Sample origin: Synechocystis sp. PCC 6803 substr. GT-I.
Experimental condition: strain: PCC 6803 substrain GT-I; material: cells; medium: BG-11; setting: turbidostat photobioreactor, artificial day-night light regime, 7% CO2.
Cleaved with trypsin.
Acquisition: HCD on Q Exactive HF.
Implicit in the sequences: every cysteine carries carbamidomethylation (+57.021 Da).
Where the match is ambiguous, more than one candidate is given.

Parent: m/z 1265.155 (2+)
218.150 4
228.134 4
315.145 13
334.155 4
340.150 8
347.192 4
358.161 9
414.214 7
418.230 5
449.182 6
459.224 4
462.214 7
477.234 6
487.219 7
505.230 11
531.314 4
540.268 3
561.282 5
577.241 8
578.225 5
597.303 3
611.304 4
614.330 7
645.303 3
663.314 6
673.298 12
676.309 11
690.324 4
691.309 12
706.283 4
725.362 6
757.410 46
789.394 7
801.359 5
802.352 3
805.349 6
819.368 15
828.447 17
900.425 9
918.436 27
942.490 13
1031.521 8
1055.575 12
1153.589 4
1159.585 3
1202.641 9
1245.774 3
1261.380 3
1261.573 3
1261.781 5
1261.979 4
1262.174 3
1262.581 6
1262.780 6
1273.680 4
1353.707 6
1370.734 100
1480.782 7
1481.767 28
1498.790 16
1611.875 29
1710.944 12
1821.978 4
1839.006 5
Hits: {"EIDFWQVIQPAFLNAPELAEAK": "99%"}
Mods: none | Bonds covered: 17 of 21 | Measured neutral mass: 2528.295 Da
What each peak is:
y2: 218.150
int. QV: 228.134
int. WQ: 315.145
int. FW: 334.155
b3-H2O: 340.150
y3: 347.192
b3: 358.161
int. WQV: 414.214
y4: 418.230
int. DFW: 449.182
int. FWQ: 462.214
a4: 477.234
b4-H2O: 487.219
b4: 505.230
y5: 531.314
int. PELAE: 540.268
int. FWQV: 561.282
int. DFWQ: 577.241
int. PELAEA: 611.304
int. PAFLNA: 614.330
a5: 663.314
b5-H2O: 673.298
b5: 691.309
y7: 757.410
b6-H2O: 801.359
b6: 819.368
y8: 828.447
b7-H2O: 900.425
b7: 918.436
y9: 942.490
b8: 1031.521
y10: 1055.575
b9: 1159.585
y11: 1202.641
y12: 1273.680
y13-NH3: 1353.707
y13: 1370.734
y14-H2O: 1480.782
y14-NH3: 1481.767
y14: 1498.790
y15: 1611.875
y16: 1710.944
y17-NH3: 1821.978
y17: 1839.006